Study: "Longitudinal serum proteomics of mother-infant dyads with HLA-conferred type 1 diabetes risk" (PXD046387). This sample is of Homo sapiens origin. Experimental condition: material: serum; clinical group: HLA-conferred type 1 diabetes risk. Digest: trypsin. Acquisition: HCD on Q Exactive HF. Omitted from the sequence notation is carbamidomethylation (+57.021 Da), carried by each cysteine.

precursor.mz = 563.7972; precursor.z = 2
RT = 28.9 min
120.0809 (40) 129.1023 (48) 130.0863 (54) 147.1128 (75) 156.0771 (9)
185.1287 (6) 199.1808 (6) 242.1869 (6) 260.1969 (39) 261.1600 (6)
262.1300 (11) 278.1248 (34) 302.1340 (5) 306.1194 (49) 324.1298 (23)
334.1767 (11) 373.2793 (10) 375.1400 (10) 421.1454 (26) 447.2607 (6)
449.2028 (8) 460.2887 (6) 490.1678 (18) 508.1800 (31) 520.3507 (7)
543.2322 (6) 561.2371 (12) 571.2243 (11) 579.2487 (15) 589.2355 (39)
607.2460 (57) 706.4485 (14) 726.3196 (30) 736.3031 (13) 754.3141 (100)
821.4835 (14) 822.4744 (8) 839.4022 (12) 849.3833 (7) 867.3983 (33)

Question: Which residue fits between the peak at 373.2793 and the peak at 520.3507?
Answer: A gap of 147.0714 fits phenylalanine (F), residue mass 147.0684.

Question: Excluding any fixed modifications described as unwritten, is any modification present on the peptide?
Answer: Yes. Reportable: oxidation on M3.

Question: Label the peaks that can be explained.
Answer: b6 = 754.3141, y1 = 147.1128, b5 = 607.2460, y1-NH3 = 130.0863, y1-H2O = 129.1023, F immonium = 120.0809, b5-H2O = 589.2355, y2 = 260.1969, b7 = 867.3983, a6 = 726.3196, a5 = 579.2487, b6-H2O = 736.3031, a7 = 839.4022, y3 = 373.2793, y4 = 520.3507, b7-H2O = 849.3833, y2-H2O = 242.1869, int(FL) = 261.1600

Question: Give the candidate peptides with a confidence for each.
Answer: KSM(+15.99)DEFLLK
Estimated probability: 90%
Other contenders: none close

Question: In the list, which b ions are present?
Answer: b5, b6 and b7.

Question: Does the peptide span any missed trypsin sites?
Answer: After K1; 1 in total.

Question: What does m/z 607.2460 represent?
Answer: m/z 607.2460 = b5; the first 5 residues (KSMDE), charge 1+.

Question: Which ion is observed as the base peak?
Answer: Ion: b6. m/z: 754.3141. Corresponds to the first 6 residues (KSMDEF), charge 1+.